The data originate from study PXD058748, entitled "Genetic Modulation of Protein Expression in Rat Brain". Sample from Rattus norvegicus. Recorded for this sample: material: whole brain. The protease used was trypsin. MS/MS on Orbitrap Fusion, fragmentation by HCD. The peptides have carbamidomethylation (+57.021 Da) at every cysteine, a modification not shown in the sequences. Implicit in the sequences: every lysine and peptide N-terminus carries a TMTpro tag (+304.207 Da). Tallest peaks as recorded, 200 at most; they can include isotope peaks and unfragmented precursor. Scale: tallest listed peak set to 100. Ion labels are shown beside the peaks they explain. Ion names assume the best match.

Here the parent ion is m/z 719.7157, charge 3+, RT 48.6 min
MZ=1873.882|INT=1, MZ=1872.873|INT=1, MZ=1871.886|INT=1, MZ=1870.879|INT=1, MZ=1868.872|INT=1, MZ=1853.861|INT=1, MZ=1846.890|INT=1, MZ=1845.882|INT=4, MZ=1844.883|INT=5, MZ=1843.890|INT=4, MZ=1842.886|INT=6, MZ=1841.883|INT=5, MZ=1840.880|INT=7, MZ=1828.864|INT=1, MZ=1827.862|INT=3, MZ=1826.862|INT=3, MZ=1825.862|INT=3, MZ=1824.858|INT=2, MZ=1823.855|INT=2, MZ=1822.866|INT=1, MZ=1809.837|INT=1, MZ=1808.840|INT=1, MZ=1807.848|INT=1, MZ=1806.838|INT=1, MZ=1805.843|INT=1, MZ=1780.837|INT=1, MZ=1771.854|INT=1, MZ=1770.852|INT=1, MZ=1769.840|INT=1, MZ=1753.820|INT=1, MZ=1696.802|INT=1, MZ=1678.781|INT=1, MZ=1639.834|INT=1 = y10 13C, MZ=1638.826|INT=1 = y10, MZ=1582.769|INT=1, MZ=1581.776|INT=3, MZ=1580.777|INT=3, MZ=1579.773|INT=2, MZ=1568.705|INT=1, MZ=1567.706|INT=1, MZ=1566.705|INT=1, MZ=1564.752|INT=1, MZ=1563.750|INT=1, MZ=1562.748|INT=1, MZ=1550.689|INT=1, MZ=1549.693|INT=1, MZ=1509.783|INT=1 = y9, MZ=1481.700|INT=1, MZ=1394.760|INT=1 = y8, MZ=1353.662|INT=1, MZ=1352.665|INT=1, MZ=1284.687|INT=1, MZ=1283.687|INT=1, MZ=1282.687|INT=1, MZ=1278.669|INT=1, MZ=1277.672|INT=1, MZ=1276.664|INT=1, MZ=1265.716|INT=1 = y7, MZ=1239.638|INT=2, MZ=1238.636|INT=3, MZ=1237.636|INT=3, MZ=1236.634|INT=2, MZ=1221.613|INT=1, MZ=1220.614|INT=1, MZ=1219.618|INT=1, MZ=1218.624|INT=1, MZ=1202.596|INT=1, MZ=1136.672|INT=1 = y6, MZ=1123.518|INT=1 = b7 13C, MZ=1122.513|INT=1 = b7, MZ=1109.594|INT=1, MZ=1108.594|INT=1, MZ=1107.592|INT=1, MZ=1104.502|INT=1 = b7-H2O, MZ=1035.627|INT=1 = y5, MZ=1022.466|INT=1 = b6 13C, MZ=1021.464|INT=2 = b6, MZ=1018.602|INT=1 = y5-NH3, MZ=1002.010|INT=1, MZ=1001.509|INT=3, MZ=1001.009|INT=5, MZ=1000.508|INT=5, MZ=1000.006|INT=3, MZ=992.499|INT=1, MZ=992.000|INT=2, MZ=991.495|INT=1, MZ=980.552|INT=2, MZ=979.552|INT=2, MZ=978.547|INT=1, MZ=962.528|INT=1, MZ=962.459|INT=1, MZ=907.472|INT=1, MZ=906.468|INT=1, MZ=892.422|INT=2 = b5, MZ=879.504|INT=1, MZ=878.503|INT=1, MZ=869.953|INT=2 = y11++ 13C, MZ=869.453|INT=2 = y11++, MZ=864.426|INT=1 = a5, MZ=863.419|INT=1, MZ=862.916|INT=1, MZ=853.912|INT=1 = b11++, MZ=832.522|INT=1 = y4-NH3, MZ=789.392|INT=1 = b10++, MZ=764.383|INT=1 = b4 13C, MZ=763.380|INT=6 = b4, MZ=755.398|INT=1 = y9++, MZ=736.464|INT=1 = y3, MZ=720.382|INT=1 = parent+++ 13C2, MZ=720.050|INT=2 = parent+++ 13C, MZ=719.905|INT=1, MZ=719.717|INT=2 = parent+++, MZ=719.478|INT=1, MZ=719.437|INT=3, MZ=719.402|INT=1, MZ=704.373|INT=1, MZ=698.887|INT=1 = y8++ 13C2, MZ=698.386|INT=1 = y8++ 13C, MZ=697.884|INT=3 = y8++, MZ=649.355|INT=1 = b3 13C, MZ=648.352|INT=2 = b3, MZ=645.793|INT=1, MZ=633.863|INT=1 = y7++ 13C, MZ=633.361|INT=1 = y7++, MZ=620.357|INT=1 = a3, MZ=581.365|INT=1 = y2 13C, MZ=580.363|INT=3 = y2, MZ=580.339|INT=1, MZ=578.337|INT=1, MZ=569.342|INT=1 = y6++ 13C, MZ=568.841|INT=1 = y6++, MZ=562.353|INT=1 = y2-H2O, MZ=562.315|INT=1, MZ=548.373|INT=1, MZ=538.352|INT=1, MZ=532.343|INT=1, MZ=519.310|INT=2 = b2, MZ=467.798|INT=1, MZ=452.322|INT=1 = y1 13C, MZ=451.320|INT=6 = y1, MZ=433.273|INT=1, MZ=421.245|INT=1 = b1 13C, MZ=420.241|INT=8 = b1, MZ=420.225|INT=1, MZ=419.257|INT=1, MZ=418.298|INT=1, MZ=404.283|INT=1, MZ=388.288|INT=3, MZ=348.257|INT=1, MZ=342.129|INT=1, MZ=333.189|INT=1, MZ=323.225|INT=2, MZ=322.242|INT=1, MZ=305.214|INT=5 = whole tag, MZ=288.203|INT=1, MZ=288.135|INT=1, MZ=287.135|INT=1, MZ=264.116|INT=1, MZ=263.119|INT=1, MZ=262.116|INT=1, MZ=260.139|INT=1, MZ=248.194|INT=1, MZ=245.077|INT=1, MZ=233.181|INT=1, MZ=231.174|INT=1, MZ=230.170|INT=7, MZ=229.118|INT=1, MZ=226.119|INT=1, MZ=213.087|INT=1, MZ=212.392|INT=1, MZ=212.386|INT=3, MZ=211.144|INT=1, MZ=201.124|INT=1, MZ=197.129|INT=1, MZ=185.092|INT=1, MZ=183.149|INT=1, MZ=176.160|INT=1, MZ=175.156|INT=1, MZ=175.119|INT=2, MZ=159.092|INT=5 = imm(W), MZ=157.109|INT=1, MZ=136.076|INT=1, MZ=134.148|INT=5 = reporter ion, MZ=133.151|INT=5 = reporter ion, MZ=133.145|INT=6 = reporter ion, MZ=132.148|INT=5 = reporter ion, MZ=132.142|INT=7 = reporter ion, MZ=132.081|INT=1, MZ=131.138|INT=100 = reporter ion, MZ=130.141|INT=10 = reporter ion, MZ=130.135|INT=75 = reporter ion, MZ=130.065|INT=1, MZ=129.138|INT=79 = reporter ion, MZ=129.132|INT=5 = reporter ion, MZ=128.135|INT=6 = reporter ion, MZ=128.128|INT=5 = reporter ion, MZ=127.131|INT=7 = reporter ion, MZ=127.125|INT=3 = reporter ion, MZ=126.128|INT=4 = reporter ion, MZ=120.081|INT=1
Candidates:
1. DVEDEETWIREK 99%
Calculated mass: 2156.1247 Da
Explained intensity: 69%
Observed mass: 2156.125 Da
Residues whose order the peaks leave open: W8-I9